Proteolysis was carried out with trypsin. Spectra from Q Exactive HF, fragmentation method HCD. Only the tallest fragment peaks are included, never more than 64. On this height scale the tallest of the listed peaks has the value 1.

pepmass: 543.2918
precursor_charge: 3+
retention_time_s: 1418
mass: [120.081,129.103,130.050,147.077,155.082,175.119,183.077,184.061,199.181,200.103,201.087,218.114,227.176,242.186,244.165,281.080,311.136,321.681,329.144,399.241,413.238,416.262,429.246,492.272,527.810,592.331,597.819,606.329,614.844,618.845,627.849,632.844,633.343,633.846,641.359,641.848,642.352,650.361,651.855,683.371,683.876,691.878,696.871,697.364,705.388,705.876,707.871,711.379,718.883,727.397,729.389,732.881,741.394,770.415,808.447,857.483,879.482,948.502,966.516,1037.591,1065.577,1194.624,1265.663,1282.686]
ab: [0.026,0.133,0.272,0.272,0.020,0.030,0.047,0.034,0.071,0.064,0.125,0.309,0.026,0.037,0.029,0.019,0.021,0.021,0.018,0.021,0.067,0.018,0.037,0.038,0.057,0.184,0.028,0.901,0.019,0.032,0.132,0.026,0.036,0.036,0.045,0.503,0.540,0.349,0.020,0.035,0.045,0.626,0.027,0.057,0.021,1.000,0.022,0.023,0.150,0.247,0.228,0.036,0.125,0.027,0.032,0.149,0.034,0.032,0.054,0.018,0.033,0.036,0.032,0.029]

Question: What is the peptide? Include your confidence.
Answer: {"AVNRRVEASVEAQAQ": "secure"}

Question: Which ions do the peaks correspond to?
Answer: 147.077 (y1), 218.114 (y2), 413.238 (b7++), 492.272 (b9++), 606.329 (b11++), 1282.686 (b12), 641.848 (b12++), 705.876 (b13++), 741.394 (b14++), 130.050 (y1-NH3), 200.103 (y2-H2O), 201.087 (y2-NH3), 329.144 (y3-NH3), 808.447 (b7-NH3), 879.482 (b8-NH3), 966.516 (b9-NH3), 1065.577 (b10-NH3), 1194.624 (b11-NH3), 597.819 (b11-NH3++), 1265.663 (b12-NH3), 632.844 (b12-H2O++), 696.871 (b13-H2O++), 697.364 (b13-NH3++), 732.881 (b14-NH3++), 633.343 (b12-H2O++ isotope), 633.846 (b12-H2O++ 2nd isotope), 642.352 (b12++ isotope)

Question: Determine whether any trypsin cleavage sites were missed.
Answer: No cut occurred after R4 and R5, so the count is 2.

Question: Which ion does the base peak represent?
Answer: That peak, m/z 705.876, is b13++: the first 13 residues (AVNRRVEASVEAQ), charge 2+.